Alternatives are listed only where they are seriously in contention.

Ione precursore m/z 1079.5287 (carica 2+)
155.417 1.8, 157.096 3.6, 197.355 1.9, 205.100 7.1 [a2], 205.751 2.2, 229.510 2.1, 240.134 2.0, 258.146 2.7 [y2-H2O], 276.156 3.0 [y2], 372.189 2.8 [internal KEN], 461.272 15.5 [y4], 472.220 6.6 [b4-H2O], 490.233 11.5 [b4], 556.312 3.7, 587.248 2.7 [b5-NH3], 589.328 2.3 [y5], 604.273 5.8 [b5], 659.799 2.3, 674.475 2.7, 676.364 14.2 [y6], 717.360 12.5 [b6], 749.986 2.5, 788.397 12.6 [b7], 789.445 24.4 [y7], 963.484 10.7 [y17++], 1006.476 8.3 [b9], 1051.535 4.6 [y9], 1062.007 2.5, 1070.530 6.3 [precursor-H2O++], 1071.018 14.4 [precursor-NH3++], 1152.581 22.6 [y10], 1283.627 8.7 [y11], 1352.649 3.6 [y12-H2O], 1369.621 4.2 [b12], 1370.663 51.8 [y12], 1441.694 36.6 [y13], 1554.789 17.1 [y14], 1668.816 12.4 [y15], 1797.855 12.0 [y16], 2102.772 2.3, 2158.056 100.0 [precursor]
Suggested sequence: TMKENLASMTFDLSQGKEK
Match probability: 0.99
Modifications: none
Backbone bonds with an ion: 14 of 18
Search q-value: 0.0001
Protein's organism: Nitrososphaera viennensis

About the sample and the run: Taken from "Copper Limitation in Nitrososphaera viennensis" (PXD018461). Sample source (organism): Nitrososphaera viennensis EN76. Recorded for this sample: strain: EN76; material: cells; treatment: copper limitation (TETA chelator); time: 13 days; extract: TRIzol protein extract. For digestion, trypsin was used. MS used: Q Exactive Plus. Fragment m/z values are singly charged equivalents where a charge could be assigned, and as recorded otherwise.